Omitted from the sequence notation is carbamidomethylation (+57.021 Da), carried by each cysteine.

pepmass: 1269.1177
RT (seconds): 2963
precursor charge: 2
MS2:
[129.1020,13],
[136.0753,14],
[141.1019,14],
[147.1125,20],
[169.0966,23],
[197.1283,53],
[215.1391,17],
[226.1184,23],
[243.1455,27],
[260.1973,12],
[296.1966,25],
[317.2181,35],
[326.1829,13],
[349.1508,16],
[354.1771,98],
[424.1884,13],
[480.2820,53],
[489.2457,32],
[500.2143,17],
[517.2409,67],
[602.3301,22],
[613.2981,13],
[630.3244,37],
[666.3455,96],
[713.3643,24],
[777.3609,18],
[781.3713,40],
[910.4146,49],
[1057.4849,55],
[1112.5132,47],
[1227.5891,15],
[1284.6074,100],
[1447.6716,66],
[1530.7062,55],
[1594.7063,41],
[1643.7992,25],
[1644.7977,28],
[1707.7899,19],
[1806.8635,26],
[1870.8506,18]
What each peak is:
m/z 147.11: y1
m/z 260.20: y2
m/z 317.22: y3
m/z 480.28: y4
m/z 666.35: y6
m/z 781.37: y7
m/z 910.41: y8
m/z 1057.48: y9
m/z 1227.59: y10
m/z 1284.61: y11
m/z 1447.67: y12
m/z 1594.71: y13
m/z 1707.79: y14
m/z 1870.85: y15
m/z 1112.51: y19^2
m/z 215.14: b2
m/z 129.10: y1-H2O
m/z 1530.71: y13-CH4SO
m/z 1643.80: y14-CH4SO
m/z 1806.86: y15-CH4SO
m/z 197.13: b2-H2O
m/z 296.20: b3-H2O
m/z 141.10: internal-PA-CO
m/z 169.10: internal-PA
m/z 226.12: internal-PAG
m/z 349.15: internal-GQY
m/z 354.18: internal-PAGQ
m/z 424.19: internal-YIM[+15.9949]
m/z 517.24: internal-PAGQY
m/z 630.32: internal-PAGQYI
m/z 136.08: imm Y
m/z 1644.80: y14-CH4SO isotope
Rank 1: ITVPAGQYIM[+15.9949]YGK[+42.0106]FEDGEYGIK - probable
Monoisotopic mass: 2536.2196 Da
Error: +0.5 ppm
Matched intensity: 88%
Bonds covered: 16 of 21
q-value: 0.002
Measured neutral mass: 2536.221 Da

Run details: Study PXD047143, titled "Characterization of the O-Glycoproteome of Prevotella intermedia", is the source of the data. Sample organism: Prevotella intermedia ATCC 25611 = DSM 20706. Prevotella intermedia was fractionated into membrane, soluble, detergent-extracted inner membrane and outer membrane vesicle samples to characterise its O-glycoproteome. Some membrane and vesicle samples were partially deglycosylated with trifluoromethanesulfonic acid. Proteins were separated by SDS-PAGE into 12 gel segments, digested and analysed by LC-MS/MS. The sample: strain: ATCC 25611. Digestion enzyme: trypsin. MS/MS acquired on Orbitrap Fusion Lumos.